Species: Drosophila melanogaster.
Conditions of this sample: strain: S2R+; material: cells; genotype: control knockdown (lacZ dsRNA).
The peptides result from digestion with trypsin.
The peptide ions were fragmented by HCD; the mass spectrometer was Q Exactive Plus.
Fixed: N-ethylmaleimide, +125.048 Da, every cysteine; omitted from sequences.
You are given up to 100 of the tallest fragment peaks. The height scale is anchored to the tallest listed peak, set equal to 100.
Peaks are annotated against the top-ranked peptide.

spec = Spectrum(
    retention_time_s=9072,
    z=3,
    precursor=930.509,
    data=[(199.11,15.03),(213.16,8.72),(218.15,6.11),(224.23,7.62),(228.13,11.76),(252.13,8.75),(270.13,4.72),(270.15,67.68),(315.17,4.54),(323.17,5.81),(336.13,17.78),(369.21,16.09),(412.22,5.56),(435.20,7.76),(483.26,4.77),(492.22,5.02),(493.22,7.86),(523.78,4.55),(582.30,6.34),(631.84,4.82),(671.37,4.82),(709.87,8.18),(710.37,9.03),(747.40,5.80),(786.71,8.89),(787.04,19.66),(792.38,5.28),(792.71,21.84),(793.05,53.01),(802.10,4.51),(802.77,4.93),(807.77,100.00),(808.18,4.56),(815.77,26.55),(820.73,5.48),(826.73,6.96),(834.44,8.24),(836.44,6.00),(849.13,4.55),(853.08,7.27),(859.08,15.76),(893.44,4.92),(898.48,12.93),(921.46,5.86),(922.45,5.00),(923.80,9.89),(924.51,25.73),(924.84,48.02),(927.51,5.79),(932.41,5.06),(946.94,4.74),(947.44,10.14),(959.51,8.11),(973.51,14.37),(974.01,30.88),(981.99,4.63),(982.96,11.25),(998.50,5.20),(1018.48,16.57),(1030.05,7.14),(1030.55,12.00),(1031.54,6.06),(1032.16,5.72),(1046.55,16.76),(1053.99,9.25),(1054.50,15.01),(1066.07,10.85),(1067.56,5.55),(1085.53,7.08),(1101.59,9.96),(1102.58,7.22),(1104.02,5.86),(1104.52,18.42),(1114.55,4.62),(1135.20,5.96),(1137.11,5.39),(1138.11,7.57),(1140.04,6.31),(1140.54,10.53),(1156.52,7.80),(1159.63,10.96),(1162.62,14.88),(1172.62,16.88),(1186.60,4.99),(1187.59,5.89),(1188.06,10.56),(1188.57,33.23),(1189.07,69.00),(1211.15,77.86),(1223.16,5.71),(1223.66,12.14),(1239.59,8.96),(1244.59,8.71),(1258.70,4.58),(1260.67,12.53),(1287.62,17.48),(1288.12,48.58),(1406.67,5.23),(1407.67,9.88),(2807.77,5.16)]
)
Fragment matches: 218.15 = y2, 959.51 = y10, 523.78 = y11++, 1159.63 = y12, 1258.70 = y13, 1162.62 = y22++, 1211.15 = y23++, 807.77 = y23+++, 270.15 = b2, 369.21 = b3, 709.87 = b12++, 927.51 = y18-H2O++, 252.13 = b2-H2O, 924.51 = prec-H2O+++, 924.84 = prec-NH3+++, 315.17 = GEK internal, 323.17 = PPQ internal, 710.37 = b12++ iso1
Putative peptide: [+42.0106]-INVPPQQVQKDEIVISGEKDAVAAAK
Confidence in the match: 0.35
Alternative assignments: other (0.65)
Measured neutral mass: 2788.505 Da